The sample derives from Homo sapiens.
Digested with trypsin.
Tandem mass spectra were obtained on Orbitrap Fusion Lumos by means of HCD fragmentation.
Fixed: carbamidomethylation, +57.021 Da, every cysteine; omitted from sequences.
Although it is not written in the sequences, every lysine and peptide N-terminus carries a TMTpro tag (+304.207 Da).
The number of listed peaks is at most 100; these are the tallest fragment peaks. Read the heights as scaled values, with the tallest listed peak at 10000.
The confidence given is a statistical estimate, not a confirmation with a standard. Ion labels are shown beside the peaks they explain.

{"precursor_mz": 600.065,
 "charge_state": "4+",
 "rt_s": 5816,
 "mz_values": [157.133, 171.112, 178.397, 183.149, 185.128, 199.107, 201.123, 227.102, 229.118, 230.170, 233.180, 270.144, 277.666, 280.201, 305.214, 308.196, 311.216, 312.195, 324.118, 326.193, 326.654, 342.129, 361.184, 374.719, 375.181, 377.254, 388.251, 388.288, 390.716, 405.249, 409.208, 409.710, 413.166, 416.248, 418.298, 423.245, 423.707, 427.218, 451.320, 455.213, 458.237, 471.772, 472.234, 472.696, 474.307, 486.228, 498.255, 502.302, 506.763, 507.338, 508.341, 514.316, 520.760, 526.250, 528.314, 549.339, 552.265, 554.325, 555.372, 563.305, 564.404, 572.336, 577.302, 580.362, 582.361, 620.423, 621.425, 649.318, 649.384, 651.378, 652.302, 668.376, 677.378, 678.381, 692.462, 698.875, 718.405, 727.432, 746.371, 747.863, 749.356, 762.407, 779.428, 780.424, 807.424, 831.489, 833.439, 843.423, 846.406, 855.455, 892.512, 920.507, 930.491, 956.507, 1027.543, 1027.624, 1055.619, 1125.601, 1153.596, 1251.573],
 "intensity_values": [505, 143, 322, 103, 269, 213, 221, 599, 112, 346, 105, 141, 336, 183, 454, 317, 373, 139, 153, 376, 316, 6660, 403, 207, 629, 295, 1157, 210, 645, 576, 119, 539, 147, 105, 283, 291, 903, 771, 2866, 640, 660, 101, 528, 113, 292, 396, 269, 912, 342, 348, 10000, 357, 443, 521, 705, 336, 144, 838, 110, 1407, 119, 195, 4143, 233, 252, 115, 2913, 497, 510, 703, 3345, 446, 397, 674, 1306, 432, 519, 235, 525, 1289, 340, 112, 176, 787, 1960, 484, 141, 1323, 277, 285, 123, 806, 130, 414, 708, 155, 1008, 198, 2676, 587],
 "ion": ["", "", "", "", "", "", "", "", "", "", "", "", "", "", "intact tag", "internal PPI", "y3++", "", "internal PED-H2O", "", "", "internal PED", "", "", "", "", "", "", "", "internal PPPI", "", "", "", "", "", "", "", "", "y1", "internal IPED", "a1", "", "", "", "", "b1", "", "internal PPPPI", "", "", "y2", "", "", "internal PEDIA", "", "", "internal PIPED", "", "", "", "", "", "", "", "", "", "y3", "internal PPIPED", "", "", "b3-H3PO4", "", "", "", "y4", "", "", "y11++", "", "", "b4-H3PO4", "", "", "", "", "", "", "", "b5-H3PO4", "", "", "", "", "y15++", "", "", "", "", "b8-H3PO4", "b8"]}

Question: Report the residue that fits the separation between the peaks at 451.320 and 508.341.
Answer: A difference of 57.021 is observed; it matches glycine (G), residue mass 57.021.

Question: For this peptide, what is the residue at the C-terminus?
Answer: K (lysine).

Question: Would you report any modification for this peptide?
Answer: Yep: phosphorylation on T1 and phosphorylation on S3.

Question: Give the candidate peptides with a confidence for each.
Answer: T[Phospho]PS[Phospho]PPPPIPEDIALGK
Probability correct: 99%

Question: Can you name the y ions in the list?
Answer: y1, y2, y3, y4, y11 and y15.

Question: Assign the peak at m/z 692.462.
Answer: Identity of m/z 692.462: y4 - the last 4 residues (ALGK), charge 1+.